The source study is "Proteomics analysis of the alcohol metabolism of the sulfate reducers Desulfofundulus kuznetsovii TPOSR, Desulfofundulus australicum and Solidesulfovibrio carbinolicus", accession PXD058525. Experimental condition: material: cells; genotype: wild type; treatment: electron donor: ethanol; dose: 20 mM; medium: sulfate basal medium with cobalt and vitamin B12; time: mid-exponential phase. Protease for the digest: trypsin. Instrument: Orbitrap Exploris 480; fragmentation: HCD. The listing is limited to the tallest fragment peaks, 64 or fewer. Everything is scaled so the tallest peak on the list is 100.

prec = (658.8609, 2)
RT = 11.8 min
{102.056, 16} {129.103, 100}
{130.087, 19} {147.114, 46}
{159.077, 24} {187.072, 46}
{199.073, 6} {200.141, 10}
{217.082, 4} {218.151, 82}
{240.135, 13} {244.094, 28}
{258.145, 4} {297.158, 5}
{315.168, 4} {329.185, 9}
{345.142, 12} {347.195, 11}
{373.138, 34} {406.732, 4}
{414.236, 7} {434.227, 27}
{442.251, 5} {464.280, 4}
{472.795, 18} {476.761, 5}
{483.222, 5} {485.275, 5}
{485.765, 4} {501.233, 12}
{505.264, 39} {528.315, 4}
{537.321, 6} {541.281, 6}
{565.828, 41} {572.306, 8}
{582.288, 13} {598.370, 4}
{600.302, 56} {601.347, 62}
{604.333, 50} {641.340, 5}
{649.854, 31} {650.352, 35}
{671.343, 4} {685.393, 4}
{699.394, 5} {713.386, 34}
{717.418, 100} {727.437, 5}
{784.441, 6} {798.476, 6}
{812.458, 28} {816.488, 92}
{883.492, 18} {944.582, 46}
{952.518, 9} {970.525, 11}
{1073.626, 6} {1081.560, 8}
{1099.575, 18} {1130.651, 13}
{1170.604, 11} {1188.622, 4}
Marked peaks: y1 +K 147.114; y2 +A 218.151; y3 +E 347.195; y4 +S 434.227; y5 +A 505.264; y6 +V 604.333; y7 +I 717.418; y8 +V 816.488; y9 +K 944.582; y9^2+ 472.795; y10 +E 1073.626; y10^2+ 537.321; y11 +G 1130.651; y11^2+ 565.828; y12^2+ +A 601.347; b2 +DA 187.072; b3 +G 244.094; b4 +E 373.138; b5 +K 501.233; b6 +V 600.302; b7 +I 713.386; b8 +V 812.458; b8^2+ 406.732; b9 +A 883.492; b9^2+ 442.251; b10 +S 970.525; b10^2+ 485.765; b11 +E 1099.575; b12 +A 1170.604; y1-H2O 129.103; y1-NH3 130.087; y2-H2O 200.141; y3-H2O 329.185; y8-H2O 798.476; y9-NH3^2+ 464.280; y10-H2O^2+ 528.315; b5-H2O 483.222; b6-H2O 582.288; b10-H2O 952.518; b10-H2O^2+ 476.761; b11-H2O 1081.560; b11-H2O^2+ 541.281; a2 159.077; a4 345.142; a6 572.306; a7 685.393; precursor-H2O^2+ 649.854; precursor-NH3^2+ 650.352; internal SE-H2O 199.073; internal SE 217.082; internal EK-H2O 240.135; internal EK 258.145; internal GEK-H2O 297.158; internal GEK 315.168; internal GEKV 414.236; imm(E) 102.056
First choice: DAGEKVIVASEAK
Confidence: 0.99
Mass error: +6.8 ppm | Intensity explained: 97% | Bond coverage: 12 of 12 | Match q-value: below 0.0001 | Protein match: Uncharacterized protein (C3Y92_17685, A0A4P6HQB5) | Location: 150-162 | Measured neutral mass: 1315.707 Da | Residues whose order the peaks leave open: none